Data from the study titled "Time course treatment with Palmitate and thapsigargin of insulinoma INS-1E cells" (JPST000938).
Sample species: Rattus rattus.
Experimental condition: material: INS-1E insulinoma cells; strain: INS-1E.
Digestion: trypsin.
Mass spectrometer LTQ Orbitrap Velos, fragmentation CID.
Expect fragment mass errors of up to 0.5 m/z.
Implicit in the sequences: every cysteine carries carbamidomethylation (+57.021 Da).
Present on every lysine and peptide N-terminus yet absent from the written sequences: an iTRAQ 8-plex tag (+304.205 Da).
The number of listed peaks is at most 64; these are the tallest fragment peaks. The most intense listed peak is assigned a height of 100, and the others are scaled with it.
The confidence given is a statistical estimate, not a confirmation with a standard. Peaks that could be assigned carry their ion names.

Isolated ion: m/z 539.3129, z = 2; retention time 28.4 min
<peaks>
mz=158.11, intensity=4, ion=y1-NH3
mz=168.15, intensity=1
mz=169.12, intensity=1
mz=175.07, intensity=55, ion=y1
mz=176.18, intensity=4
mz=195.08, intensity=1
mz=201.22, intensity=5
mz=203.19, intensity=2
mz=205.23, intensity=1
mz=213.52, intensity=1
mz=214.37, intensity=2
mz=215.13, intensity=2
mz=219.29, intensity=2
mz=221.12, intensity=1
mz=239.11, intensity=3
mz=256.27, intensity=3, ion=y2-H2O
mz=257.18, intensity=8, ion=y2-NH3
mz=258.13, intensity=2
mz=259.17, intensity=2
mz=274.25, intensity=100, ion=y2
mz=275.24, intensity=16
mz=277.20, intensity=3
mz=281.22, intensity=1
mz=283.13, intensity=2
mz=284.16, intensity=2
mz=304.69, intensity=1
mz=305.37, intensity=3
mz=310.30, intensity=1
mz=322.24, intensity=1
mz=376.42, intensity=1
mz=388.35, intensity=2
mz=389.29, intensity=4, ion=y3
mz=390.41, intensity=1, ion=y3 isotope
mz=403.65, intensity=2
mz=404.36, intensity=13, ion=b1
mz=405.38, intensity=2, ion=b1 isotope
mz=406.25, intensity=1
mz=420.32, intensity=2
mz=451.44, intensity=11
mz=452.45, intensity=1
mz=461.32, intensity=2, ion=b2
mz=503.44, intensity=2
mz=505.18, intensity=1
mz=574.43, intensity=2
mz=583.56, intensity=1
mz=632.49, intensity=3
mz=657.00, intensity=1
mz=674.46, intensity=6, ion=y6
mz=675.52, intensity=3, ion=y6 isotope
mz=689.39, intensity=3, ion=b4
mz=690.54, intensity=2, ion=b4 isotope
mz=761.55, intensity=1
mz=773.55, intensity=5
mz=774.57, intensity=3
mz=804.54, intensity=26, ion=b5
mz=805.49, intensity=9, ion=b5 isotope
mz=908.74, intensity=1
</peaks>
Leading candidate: VGIDDVR
Confidence: confident
Elemental formula: C39[13C]7H80N13[15N]O15
Monoisotopic mass: 1076.6133 Da
Precursor mass error: -1.9 ppm
Share of listed intensity explained: 70%
Bonds covered: 5 of 6
From protein: Cap-specific mRNA (nucleoside-2'-O-)-methyltransferase 1 (Cmtr1, Q5U2Z5)
Position in protein: 450-456
Measured neutral mass: 1076.611 Da
Stretches of unproven order: I3-D4